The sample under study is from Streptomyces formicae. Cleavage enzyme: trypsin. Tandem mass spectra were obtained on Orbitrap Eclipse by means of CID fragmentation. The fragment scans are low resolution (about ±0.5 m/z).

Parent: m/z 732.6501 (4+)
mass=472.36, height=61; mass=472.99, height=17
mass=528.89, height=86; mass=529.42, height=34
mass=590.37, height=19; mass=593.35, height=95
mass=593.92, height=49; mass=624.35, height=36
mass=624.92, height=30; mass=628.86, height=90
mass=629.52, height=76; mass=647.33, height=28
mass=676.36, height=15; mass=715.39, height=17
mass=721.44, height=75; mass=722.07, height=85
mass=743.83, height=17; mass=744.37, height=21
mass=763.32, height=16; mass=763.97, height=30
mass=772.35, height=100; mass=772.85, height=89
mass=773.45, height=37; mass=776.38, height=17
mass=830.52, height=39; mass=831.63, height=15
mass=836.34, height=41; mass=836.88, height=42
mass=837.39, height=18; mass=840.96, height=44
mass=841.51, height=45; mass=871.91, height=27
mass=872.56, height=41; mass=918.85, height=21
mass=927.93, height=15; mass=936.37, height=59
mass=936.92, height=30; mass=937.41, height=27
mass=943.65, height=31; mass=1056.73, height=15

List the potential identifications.
  [TMTpro]-LLLADLLEAQGPAAPTLC[Carbamidomethyl]EGWQTR (prob. 0.90)

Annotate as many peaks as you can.
590.37 (y4); 647.33 (y5); 715.39 (b4); 743.83 (y13^2); 763.32 (y14-18^2); 772.35 (y14^2); 776.38 (y6); 830.52 (b5); 831.63 (b5+i); 836.88 (y15^2); 840.96 (b14^2); 871.91 (y16^2); 936.37 (y7); 936.92 (y17^2); 943.65 (b6); 1056.73 (b7)